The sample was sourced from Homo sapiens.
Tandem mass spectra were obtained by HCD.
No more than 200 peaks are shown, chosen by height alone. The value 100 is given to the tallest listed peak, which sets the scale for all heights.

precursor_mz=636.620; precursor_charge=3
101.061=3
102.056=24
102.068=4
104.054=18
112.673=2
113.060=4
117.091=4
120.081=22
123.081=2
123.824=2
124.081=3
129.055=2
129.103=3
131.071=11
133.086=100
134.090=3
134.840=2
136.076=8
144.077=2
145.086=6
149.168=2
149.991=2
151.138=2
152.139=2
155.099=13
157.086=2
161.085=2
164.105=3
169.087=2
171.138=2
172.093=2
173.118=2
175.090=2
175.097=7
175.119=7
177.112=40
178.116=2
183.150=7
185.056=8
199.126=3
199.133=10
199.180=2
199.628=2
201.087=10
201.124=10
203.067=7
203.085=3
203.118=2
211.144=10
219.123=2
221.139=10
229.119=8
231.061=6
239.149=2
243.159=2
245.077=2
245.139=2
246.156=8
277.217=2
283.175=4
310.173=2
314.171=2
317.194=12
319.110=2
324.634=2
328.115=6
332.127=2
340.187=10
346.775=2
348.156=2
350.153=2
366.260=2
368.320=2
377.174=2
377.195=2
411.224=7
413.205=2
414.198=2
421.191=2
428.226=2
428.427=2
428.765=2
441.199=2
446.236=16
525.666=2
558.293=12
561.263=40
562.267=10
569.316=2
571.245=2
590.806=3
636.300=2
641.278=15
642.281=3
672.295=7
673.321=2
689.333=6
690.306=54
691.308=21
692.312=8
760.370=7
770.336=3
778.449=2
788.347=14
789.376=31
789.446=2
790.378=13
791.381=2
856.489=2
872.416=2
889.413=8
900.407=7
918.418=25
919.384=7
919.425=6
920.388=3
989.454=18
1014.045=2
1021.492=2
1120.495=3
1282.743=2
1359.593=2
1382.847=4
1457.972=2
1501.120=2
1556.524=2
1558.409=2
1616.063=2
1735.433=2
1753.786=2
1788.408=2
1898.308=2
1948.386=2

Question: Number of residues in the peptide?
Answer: 17 residues.

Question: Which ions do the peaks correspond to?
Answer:
102.056,E immonium
104.054,M immonium
120.081,F immonium
175.090,int. MA-CO
175.119,y1
183.150,int. PL-CO
201.087,int. EA
201.124,int. EV-CO
203.067,a2
203.085,int. MA
211.144,int. PL
229.119,int. EV
231.061,b2
245.077,int. ED
246.156,y2
314.171,int. LEA
317.194,y3
328.115,b3
332.127,int. MAE
340.187,int. PLE
348.156,int. EAF
350.153,int. AFM
411.224,int. PLEA
413.205,a4
421.191,int. AFMA
428.226,y4-H2O
441.199,b4
446.236,y4
558.293,int. PLEAF
561.263,y5
562.267,y5 M+1
641.278,b6
642.281,b6 M+1
672.295,y6-H2O
689.333,int. PLEAFM
690.306,y6
691.308,y6 M+1
692.312,y6 M+2
770.336,b7-H2O
788.347,b7
789.376,y7
790.378,y7 M+1
791.381,y7 M+2
900.407,y8-H2O
918.418,y8
919.384,b8
919.425,y8 M+1
920.388,b8 M+1
989.454,y9
1120.495,y10

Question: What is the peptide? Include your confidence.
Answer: DDPLEAFMAEVEDQ[Deamidated]AAR
Match confidence: very strong
Not ruled out: nothing close

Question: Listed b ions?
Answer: b2, b3, b4, b6, b7 and b8.

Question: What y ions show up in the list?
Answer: y1, y2, y3, y4, y5, y6, y7, y8, y9 and y10.

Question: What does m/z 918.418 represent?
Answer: The peak at m/z 918.418 is y8: the last 8 residues (EVEDQAAR), charge 1+.

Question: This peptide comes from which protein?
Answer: ATP-dependent RNA helicase DDX42 (DDX42, Q86XP3), residues 113 to 129.